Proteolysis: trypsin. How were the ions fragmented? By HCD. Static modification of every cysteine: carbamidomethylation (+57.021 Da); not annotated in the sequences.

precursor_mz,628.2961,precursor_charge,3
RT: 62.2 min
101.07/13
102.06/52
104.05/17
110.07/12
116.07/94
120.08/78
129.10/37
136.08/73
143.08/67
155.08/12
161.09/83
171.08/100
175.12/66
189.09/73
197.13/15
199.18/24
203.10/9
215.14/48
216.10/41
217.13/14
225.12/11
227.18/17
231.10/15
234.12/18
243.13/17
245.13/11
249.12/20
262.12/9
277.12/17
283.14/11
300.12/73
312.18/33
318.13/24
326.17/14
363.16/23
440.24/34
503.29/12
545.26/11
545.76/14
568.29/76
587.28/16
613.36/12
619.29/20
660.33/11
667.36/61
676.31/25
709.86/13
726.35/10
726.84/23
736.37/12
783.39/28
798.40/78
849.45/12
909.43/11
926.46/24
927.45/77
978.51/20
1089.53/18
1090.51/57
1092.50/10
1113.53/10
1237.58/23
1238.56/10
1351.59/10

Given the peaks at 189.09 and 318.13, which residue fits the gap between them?
Gap 129.04: glutamate (E), residue mass 129.04.

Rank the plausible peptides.
STELTNFYQ(+0.98)MVQQHR, probability 99%

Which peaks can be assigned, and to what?
- immonium Q, 101.07
- immonium E, 102.06
- immonium M, 104.05
- immonium H, 110.07
- immonium F, 120.08
- immonium Y, 136.08
- a2, 161.09
- b2-H2O, 171.08
- y1, 175.12
- b2, 189.09
- internal LT-H2O, 197.13
- internal TE-CO, 203.10
- internal LT, 215.14
- internal TN, 216.10
- internal EL-H2O, 225.12
- internal TE, 231.10
- internal NF-CO, 234.12
- internal EL, 243.13
- internal NF, 262.12
- b3-H2O, 300.12
- y2, 312.18
- b3, 318.13
- internal TNF, 363.16
- y3, 440.24
- y8²⁺, 545.76
- y4, 568.29
- y9²⁺, 619.29
- y5, 667.36
- y10²⁺, 676.31
- y11²⁺, 726.84
- y6, 798.40
- y7, 927.45
- y8, 1090.51
- y9, 1237.58

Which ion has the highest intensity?
m/z: 171.08 | Ion: b2-H2O | Description: the first 2 residues (ST), charge 1+ after loss of water

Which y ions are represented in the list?
y1, y2, y3, y4, y5, y6, y7, y8, y9, y10 and y11.

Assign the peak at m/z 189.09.
m/z 189.09 is b2: the first 2 residues (ST), charge 1+.